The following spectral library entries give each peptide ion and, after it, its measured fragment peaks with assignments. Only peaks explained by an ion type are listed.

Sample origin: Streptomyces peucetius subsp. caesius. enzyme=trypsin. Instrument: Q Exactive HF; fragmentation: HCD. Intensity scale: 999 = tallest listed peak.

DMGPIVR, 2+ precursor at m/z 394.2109
70.066;244 [P immonium]
72.081;208 [V immonium]
86.097;999 [L/I immonium]
88.040;32 [a(1)]
104.053;48 [M immonium]
112.087;38 [R-NH3 immonium]
127.087;44 [internal-GP-CO]
155.081;22 [internal-GP]
158.092;42 [y(1)-NH3]
175.119;233 [y(1)]
183.149;34 [internal-PI-CO]
185.165;49 [internal-IV-CO]
211.145;20 [internal-PI]
213.160;31 [internal-IV]
219.080;260 [a(2)]
242.665;95 [y(4)++]
247.075;50 [b(2)]
268.166;23 [internal-GPI]
274.189;50 [y(2)]
387.271;47 [y(3)]
484.323;91 [y(4)]
541.346;244 [y(5)]
Reliability: 0.99

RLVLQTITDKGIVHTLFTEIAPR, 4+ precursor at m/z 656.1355
187.144;257 [internal-TI-CO]
215.139;84 [internal-TI]
237.137;71 [internal-VH]
239.114;137 [internal-HT]
255.145;220 [y(2)-NH3]
272.172;218 [y(2)]
299.209;73 [internal-KGI]
326.178;119 [y(3)-NH3]
341.267;81 [a(3)]
343.208;174 [y(3)]
347.224;115 [b(6)-H2O++]
369.262;203 [b(3)]
398.279;94 [internal-KGIV]
456.293;542 [y(4)]
482.345;513 [b(4)]
515.282;71 [y(9)-H2O++]
525.653;87 [b(14)+++]
583.821;107 [y(10)-H2O++]
585.336;358 [y(5)]
604.858;81 [b(11)-NH3++]
610.405;497 [b(5)]
651.885;125 [prec-NH3++++]
652.135;144 [prec-NH3++++ isotope]
683.457;138 [a(6)]
686.385;749 [y(6)]
693.439;261 [b(6)-H2O]
711.450;630 [b(6)]
719.445;165 [b(13)++]
787.962;108 [b(14)++]
796.539;123 [a(7)]
824.545;299 [b(7)]
833.453;999 [y(7)]
890.988;111 [y(16)-NH3++]
899.494;106 [y(16)++]
925.584;131 [b(8)]
946.534;413 [y(8)]
1040.600;276 [b(9)]
1047.581;327 [y(9)]
1166.619;116 [y(10)-H2O]
1184.638;210 [y(10)]
1283.702;147 [y(11)]
Reliability: 0.99

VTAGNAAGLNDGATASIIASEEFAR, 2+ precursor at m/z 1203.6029
175.120;247 [y(1)]
183.113;120 [b(2)-H2O]
201.124;78 [b(2)]
243.108;276 [internal-AGN]
246.156;153 [y(2)]
254.153;88 [b(3)-H2O]
314.145;182 [internal-AGNA]
344.155;111 [internal-TAGN]
393.222;231 [y(3)]
426.200;291 [b(5)-NH3]
443.222;87 [b(5)]
496.253;122 [b(6)-H2O]
497.238;255 [b(6)-NH3]
514.262;170 [b(6)]
522.271;374 [y(4)]
567.284;108 [b(7)-H2O]
568.276;167 [b(7)-NH3]
585.300;116 [b(7)]
625.296;109 [b(8)-NH3]
639.315;108 [y(12)-NH3++]
651.310;126 [y(5)]
738.343;581 [y(6)]
809.379;999 [y(7)]
922.466;719 [y(8)]
1035.542;225 [y(9)]
1122.578;706 [y(10)]
1193.623;445 [y(11)]
1294.666;709 [y(12)]
1365.709;209 [y(13)]
1422.725;945 [y(14)]
1537.748;569 [y(15)]
1633.790;85 [y(16)-H2O]
1634.779;111 [y(16)-NH3]
1651.791;980 [y(16)]
1764.891;243 [y(17)]
1804.875;130 [y(18)-NH3]
1821.917;813 [y(18)]
1892.959;435 [y(19)]
1963.959;98 [y(20)]
Reliability: 0.99